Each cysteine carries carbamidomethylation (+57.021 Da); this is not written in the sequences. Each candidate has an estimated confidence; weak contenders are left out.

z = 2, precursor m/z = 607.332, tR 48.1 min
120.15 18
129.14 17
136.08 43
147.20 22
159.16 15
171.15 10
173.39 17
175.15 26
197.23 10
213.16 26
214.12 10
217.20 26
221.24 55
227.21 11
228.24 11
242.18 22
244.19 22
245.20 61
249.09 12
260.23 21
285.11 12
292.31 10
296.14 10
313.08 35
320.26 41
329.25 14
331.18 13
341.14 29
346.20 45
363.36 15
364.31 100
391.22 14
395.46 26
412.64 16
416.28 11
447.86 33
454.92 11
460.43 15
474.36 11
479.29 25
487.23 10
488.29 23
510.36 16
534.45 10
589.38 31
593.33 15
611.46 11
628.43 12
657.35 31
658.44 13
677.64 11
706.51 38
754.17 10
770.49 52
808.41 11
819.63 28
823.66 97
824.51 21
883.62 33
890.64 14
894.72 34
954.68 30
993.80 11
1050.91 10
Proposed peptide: YGVAPDHLTIK (confidence 99%)
Mods: none | Chemical formula: C56H88N14O16 | Cleavages seen: 9 of 10 | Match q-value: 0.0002 | Protein: Ferredoxin/ferredoxin--NADP reductase, putative (DR_0496, Q9RX19) | Position in protein: 80-90 | Species: Deinococcus radiodurans | Measured neutral mass: 1212.649 Da | Order not fixed by the main ion series: L8-T9
Ion assignments: 147.20 [y(1)]; 260.23 [y(2)]; 474.36 [y(4)]; 611.46 [y(5)]; 823.66 [y(7)]; 412.64 [y(7)^2+]; 894.72 [y(8)]; 447.86 [y(8)^2+]; 993.80 [y(9)]; 1050.91 [y(10)]; 221.24 [b(2)]; 320.26 [b(3)]; 391.22 [b(4)]; 488.29 [b(5)]; 954.68 [b(9)]; 292.31 [a(3)]; 363.36 [a(4)]; 824.51 [y(7) isotope]

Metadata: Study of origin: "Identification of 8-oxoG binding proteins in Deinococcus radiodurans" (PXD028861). The sample comes from Deinococcus radiodurans R1 = ATCC 13939 = DSM 20539. Sample conditions: strain: R1 (ATCC 13939); material: whole-cell lysate; genotype: wild type; treatment: 8-oxoG-modified RNA bait; medium: TGY; time: harvested at OD600 0.8; extract: RNA affinity pull-down eluate. Protease used: trypsin. Fragmentation was carried out by HCD. Low-resolution MS/MS; allow 0.5 m/z on fragment masses.